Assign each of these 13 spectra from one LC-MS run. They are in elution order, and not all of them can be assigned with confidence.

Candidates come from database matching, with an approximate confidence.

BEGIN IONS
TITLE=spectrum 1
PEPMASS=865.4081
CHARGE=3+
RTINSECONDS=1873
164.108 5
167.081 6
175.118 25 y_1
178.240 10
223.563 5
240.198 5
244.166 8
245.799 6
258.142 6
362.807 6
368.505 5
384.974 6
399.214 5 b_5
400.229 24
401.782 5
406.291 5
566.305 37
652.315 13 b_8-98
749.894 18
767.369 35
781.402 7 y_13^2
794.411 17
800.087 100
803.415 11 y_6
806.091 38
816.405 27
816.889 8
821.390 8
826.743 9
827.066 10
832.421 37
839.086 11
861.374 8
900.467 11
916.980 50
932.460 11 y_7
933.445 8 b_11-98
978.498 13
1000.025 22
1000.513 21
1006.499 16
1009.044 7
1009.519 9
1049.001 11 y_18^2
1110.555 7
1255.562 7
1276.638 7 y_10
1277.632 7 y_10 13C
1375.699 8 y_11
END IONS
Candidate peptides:
1) AGGGRPSS[Phospho]PSPSVVSEKEKEELER isolated at M+2: low, 40%
2) AGGGRPSSPS[Phospho]PSVVSEKEKEELER isolated at M+2: very low, 25%
3) AGGGRPS[Phospho]SPSPSVVSEKEKEELER isolated at M+2: very low, 15%
4) AGGGRPSSPSPS[Phospho]VVSEKEKEELER isolated at M+2: very low, 10%

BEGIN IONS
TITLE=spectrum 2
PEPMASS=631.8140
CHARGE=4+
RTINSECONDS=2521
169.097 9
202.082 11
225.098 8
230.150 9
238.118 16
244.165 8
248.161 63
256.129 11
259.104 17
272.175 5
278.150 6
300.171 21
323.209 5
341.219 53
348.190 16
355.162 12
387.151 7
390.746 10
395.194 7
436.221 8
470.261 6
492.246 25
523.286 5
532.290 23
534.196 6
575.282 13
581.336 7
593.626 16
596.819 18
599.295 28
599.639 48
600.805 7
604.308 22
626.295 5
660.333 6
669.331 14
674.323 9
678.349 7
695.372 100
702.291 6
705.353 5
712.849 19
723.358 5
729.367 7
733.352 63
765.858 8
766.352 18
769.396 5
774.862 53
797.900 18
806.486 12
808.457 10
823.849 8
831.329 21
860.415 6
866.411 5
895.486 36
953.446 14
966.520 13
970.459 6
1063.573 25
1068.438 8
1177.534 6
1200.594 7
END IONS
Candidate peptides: no peptide assigned

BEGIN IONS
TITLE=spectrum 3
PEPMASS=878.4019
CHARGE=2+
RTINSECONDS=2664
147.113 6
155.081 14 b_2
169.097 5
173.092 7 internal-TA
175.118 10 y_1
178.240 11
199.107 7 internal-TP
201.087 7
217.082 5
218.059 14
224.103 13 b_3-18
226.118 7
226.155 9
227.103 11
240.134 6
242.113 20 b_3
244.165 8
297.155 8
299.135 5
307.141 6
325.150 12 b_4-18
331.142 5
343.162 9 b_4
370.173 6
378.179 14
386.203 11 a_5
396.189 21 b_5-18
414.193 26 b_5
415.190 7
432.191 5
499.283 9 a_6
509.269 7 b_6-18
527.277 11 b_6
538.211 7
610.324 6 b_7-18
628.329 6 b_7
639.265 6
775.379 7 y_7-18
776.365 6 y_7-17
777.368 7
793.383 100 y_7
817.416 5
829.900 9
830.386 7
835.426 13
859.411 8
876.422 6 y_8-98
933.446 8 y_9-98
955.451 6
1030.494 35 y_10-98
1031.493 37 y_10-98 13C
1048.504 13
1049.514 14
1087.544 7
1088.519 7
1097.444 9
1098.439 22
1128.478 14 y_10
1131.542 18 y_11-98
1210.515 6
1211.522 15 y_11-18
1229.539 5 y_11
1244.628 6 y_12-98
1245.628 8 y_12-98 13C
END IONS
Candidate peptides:
1) PGSTAITPGT[Phospho]PPSYSSR: high, 98%
Elemental formula: C72H115N20O29P
Calculated monoisotopic mass: 1754.7876 Da
Share of listed intensity explained: 61%
Termini: one end was not made by the enzyme
Order taken from the database: P1-G2, P8-T10, P11-S16

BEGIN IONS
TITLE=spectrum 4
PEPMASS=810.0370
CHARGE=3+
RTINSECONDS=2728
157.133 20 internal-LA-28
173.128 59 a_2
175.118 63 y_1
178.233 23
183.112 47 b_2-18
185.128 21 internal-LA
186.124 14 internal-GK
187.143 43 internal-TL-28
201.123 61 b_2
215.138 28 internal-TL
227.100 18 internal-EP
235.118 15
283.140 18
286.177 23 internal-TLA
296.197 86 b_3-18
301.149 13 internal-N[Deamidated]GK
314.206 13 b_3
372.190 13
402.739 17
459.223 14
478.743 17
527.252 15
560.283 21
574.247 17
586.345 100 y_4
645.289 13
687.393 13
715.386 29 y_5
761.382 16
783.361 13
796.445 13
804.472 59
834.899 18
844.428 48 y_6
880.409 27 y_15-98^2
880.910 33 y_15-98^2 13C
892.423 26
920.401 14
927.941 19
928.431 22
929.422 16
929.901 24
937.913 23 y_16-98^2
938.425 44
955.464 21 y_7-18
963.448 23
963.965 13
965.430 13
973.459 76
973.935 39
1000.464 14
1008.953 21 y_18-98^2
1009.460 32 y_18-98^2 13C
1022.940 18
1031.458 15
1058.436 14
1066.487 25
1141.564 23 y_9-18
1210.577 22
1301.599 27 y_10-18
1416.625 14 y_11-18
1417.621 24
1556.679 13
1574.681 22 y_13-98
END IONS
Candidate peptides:
1) VTLAAN[Deamidated]GKS[Phospho]ADC[Carbamidomethyl]SVEEEPWKR: low, 50%
2) VTLAANGKSADC[Carbamidomethyl]S[Phospho]VEEEPWKR isolated at M+1: low, 40%

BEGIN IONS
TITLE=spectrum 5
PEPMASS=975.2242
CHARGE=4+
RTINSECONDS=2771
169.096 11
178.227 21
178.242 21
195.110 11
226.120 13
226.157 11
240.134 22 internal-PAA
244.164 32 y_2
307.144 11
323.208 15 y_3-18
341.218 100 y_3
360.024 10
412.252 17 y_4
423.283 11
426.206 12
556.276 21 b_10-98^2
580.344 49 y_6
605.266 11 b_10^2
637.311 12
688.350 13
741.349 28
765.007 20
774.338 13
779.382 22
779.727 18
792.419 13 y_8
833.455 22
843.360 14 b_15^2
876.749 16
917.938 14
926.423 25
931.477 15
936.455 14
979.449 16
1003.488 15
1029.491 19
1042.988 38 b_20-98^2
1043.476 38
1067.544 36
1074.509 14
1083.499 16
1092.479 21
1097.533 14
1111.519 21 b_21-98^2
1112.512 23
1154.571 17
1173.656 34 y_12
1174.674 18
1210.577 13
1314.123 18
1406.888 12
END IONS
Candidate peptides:
1) LSRGS[Phospho]IDREDGSFQGPTGNQHIYQPVGKPDPAAPPK isolated at M+1: very low, 35%
2) LS[Phospho]RGSIDREDGSFQGPTGNQHIYQPVGKPDPAAPPK isolated at M+1: very low, 35%
3) LS[Phospho]RGSIDREDGSFQGPTGN[Deamidated]QHIYQPVGKPDPAAPPK: very low, 20%

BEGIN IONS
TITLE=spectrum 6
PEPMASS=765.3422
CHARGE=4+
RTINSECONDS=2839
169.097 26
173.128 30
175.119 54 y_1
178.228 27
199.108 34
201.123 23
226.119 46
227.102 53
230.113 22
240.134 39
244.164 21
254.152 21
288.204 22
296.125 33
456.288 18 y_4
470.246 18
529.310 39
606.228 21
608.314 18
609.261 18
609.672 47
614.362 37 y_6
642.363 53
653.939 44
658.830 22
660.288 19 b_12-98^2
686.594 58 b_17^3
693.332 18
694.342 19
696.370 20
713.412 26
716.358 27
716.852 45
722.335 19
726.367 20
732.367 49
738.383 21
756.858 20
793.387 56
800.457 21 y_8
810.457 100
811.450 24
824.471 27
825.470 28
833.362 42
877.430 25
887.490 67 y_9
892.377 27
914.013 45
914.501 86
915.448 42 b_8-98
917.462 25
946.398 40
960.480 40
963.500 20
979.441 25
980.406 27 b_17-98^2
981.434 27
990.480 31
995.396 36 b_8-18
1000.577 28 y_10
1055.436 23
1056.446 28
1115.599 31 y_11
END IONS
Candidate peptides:
1) S[Phospho]RTEAMTRDSSDEHC[Carbamidomethyl]VDISSVGTPLAR isolated at M+1: low, 60%
2) SRT[Phospho]EAMTRDSSDEHC[Carbamidomethyl]VDISSVGTPLAR isolated at M+1: very low, 10%
3) SRTEAMTRDS[Phospho]SDEHC[Carbamidomethyl]VDISSVGTPLAR isolated at M+1: very low, 10%
4) SRTEAMTRDSS[Phospho]DEHC[Carbamidomethyl]VDISSVGTPLAR isolated at M+1: very low, 5%

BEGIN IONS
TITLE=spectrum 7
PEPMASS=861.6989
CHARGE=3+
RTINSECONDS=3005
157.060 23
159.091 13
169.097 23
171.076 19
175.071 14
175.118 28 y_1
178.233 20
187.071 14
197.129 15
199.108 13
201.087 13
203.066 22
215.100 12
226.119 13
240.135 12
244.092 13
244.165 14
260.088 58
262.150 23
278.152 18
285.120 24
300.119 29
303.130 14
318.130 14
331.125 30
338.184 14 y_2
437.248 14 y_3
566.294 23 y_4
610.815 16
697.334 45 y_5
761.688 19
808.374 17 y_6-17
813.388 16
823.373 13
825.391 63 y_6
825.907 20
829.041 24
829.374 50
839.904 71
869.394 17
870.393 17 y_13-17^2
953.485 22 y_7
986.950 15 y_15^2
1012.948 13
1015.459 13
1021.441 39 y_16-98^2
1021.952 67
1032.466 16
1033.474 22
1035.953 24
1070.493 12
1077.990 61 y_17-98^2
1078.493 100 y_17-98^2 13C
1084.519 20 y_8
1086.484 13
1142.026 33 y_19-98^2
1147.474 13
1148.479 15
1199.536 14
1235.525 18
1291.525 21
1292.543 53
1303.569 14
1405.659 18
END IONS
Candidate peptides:
1) SNGALS[Phospho]SEEREEEMKQMEVYR isolated at M+1: fairly high, 90%
2) SNGALSS[Phospho]EEREEEMKQMEVYR isolated at M+1: very low, 5%
Elemental formula: C101H165N30O43PS2
Calculated monoisotopic mass: 2581.0826 Da
Share of listed intensity explained: 33%
Order taken from the database: S1-S6, S7-E13

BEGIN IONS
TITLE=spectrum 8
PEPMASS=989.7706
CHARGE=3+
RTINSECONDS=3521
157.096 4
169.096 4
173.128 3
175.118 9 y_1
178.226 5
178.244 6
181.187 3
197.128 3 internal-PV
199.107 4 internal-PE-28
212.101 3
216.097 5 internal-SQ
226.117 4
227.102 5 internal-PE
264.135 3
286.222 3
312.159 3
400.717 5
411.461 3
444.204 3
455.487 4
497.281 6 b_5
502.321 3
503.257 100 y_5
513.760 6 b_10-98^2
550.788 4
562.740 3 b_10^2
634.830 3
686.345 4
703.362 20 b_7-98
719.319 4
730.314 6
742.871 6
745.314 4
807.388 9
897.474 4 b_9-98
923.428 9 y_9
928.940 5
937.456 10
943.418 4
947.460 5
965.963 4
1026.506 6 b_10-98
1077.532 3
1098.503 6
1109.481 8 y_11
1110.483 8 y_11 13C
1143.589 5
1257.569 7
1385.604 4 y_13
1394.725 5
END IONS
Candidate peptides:
1) GSPVRHS[Phospho]PPELSQEEFGESFADPGSSR isolated at M+1: medium, 70%
2) GSPVRHS[Phospho]PPELSQ[Deamidated]EEFGESFADPGSSR: very low, 15%

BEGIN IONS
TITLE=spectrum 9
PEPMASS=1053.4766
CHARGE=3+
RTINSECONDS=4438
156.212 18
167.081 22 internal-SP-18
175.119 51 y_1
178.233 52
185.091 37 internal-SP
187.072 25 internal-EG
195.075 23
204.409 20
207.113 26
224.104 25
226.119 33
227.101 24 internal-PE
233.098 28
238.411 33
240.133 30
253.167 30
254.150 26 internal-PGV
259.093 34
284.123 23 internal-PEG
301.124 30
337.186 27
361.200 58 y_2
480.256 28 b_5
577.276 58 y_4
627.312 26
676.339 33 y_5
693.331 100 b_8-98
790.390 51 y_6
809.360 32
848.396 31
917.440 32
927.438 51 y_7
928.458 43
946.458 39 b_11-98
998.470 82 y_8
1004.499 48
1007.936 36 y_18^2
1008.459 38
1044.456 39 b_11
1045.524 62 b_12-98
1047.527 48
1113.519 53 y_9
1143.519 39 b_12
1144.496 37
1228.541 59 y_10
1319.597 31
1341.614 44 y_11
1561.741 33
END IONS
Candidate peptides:
1) AALSHS[Phospho]GSPGVVPEGN[Deamidated]GAFLDDAHNVSEWR isolated at M+1: medium, 75%
2) AALSHSGS[Phospho]PGVVPEGNGAFLDDAHNVSEWR isolated at M+2: very low, 10%

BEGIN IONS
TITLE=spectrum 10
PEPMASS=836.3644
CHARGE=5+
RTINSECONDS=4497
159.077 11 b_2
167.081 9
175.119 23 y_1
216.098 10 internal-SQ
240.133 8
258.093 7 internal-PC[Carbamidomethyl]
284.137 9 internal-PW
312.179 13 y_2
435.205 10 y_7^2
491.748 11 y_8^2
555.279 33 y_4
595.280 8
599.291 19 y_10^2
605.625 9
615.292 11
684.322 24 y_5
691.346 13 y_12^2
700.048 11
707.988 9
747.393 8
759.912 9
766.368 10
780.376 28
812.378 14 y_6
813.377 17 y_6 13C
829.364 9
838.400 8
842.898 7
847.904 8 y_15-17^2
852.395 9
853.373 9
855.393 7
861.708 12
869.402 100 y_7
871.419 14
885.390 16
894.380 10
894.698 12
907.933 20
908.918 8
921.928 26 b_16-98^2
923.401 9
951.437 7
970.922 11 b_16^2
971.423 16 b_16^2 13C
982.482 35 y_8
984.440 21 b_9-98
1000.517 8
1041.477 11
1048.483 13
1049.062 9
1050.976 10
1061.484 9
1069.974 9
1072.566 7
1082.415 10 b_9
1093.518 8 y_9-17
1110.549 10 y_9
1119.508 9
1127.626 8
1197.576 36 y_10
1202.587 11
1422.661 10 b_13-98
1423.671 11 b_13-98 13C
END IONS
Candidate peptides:
1) SAS[Phospho]QDRLEDVTTHHPWPC[Carbamidomethyl]S[Phospho]TSQDALSQLGQEGWHR isolated at M+1: very low, 35%
2) SAS[Phospho]QDRLEDVTTHHPWPC[Carbamidomethyl]STS[Phospho]QDALSQLGQEGWHR isolated at M+1: very low, 30%
3) SAS[Phospho]QDRLEDVTTHHPWPC[Carbamidomethyl]ST[Phospho]SQDALSQLGQEGWHR isolated at M+1: very low, 20%

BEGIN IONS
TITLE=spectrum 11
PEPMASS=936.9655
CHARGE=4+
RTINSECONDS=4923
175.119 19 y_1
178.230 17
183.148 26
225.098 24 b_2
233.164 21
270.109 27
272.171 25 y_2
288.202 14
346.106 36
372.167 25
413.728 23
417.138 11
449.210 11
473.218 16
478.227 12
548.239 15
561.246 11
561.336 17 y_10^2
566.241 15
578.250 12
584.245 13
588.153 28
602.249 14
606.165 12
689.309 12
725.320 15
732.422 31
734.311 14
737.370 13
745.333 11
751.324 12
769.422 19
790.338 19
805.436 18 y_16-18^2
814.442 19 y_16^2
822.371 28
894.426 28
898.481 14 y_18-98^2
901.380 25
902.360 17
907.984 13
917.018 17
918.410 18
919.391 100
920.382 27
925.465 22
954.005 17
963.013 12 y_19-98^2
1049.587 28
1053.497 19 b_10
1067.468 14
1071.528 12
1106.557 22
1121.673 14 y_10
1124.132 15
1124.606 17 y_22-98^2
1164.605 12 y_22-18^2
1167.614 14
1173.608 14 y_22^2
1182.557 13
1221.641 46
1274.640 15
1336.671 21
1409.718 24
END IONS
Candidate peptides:
1) SHPSLSTTNQQMSPIIQ[Deamidated]S[Phospho]VGSTSSSPALLGIREPR: very low, 30%
2) SHPSLSTTNQQMSPIIQSVGSTSSS[Phospho]PALLGIREPR isolated at M+1: very low, 15%
3) SHPSLSTTNQQMSPIIQS[Phospho]VGSTSSSPALLGIREPR isolated at M+1: very low, 15%
4) SHPSLSTTNQQMSPIIQSVGS[Phospho]TSSSPALLGIREPR isolated at M+1: very low, 10%

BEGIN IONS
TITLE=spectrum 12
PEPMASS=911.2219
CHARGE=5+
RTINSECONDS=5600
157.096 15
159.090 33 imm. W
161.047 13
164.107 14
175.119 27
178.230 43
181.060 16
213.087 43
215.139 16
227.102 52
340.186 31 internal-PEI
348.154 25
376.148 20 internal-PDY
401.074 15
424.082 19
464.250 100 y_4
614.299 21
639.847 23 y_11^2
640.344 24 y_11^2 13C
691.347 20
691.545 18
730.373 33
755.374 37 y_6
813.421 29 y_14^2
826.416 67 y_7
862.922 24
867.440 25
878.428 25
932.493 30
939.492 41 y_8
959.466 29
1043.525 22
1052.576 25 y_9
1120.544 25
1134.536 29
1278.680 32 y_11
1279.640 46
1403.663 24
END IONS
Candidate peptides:
1) IADFGMC[Carbamidomethyl]KENIWDGVTTKTFC[Carbamidomethyl]GT[Phospho]PDYIAPEIIAYQPYGK isolated at M+2: very low, 20%
2) IADFGMC[Carbamidomethyl]KENIWDGVTTKTFC[Carbamidomethyl]GTPDY[Phospho]IAPEIIAYQPYGK isolated at M+2: very low, 15%
3) IADFGMC[Carbamidomethyl]KENIWDGVTTKT[Phospho]FC[Carbamidomethyl]GTPDYIAPEIIAYQPYGK isolated at M+2: very low, 5%
4) IADFGMC[Carbamidomethyl]KENIWDGVT[Phospho]TKTFC[Carbamidomethyl]GTPDYIAPEIIAYQPYGK isolated at M+2: very low, 5%

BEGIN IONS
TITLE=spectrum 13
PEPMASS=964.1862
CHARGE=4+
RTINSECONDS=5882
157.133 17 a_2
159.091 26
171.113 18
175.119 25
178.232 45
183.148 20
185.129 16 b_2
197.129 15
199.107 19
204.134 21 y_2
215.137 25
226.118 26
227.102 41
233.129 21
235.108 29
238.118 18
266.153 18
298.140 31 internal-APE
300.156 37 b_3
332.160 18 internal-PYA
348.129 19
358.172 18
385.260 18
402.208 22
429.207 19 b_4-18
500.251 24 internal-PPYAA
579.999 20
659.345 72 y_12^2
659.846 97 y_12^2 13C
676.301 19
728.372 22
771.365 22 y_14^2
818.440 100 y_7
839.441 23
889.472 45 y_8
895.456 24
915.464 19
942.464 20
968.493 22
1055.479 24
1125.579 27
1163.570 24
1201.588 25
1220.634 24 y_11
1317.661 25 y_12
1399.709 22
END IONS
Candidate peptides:
1) IADFGFSNEFTFGNKLDTFC[Carbamidomethyl]GS[Phospho]PPYAAPELFQGK isolated at M+1: very low, 20%
2) IADFGFS[Phospho]NEFTFGNKLDTFC[Carbamidomethyl]GSPPYAAPELFQGK isolated at M+1: very low, 10%
3) IADFGFSN[Deamidated]EFTFGNKLDTFC[Carbamidomethyl]GS[Phospho]PPYAAPELFQGK: very low, 10%
4) IADFGFSNEFTFGN[Deamidated]KLDTFC[Carbamidomethyl]GS[Phospho]PPYAAPELFQGK: very low, 10%

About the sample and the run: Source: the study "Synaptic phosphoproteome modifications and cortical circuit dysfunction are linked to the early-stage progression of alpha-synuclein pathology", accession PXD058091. organism=Mus musculus. Mice were injected in the cortex or striatum with mouse alpha-synuclein preformed fibrils (PFFs) or monomeric alpha-synuclein as control to model early synucleinopathy. Phosphoproteomics of sensorimotor cortex homogenates 3 months post-injection compares PFF- versus monomer-injected animals for each injection site. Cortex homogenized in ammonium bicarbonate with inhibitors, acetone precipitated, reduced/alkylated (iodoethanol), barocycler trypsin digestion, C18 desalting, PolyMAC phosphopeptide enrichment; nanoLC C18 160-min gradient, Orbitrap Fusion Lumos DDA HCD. Recorded for this sample: strain: C57; material: sensorimotor cortex homogenate; treatment: alpha-synuclein preformed fibrils; time: 3 months post-injection; extract: phosphopeptide enrichment (PolyMAC). Proteins were proteolysed with trypsin. Instrument used: Orbitrap Fusion Lumos. Fragmentation used: HCD.